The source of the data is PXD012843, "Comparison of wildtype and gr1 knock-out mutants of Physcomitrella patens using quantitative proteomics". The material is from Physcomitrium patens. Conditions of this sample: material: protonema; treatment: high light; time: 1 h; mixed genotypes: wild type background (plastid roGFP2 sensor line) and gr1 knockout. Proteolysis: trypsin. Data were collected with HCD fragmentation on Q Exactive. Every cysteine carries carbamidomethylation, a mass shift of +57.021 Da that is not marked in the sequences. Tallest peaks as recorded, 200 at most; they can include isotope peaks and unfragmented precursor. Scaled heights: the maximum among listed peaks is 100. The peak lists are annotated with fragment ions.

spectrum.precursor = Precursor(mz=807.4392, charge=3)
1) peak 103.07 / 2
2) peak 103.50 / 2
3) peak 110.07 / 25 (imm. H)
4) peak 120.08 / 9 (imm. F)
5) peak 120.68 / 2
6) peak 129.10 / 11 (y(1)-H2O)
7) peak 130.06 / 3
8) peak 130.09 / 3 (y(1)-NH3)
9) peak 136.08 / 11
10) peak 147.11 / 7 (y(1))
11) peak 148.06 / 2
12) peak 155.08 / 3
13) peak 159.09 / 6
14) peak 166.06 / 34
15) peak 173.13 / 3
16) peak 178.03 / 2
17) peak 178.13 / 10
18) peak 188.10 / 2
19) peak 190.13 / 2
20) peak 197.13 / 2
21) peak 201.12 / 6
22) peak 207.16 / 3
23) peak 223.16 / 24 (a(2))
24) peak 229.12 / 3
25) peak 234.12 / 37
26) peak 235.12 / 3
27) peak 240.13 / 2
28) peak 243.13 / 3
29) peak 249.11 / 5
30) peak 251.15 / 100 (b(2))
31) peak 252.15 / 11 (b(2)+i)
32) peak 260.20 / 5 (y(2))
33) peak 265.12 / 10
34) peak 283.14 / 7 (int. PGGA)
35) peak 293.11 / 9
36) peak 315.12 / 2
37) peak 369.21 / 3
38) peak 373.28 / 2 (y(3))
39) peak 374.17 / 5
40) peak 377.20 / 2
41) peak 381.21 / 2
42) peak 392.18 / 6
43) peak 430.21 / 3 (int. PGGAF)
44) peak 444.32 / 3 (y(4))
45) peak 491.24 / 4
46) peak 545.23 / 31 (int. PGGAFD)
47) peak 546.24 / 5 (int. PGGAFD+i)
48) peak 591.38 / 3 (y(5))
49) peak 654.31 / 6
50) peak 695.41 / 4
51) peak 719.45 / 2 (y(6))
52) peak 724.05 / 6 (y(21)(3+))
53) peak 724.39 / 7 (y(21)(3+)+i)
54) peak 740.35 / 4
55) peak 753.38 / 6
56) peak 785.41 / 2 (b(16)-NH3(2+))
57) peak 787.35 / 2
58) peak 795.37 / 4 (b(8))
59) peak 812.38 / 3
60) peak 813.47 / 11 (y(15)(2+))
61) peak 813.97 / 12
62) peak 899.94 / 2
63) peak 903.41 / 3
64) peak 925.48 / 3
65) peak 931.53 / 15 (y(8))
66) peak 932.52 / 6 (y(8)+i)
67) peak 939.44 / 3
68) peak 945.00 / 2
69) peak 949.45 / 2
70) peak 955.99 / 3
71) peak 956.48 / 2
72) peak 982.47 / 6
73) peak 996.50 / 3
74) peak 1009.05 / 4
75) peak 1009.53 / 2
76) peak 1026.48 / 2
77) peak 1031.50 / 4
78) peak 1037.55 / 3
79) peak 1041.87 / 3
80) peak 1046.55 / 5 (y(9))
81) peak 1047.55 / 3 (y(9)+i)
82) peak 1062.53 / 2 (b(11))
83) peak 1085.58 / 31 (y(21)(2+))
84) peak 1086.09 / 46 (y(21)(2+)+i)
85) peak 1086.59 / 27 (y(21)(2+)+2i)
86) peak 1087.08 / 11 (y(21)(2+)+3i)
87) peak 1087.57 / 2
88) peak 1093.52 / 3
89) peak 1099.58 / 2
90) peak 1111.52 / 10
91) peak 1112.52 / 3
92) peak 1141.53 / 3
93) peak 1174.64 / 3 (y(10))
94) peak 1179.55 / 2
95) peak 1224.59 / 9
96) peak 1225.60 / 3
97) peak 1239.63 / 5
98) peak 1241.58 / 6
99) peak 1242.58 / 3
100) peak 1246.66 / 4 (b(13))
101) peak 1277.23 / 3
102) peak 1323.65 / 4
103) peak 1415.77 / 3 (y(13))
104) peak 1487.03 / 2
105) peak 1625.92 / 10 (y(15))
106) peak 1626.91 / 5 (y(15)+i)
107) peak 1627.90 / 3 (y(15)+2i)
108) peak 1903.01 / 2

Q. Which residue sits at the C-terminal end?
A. Lysine (K)

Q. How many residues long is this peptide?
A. 23 residues in total.

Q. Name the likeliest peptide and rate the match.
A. LHPGGAFDPLGLAKDPDQFALLK - 0.99
Probable co-eluting peptide: EYVIEELTEESFK, 2+, precursor 808.39. Ions: b(2) 293.11, y(3) 381.21, b(3) 392.18, y(8) 982.47, y(10) 1224.59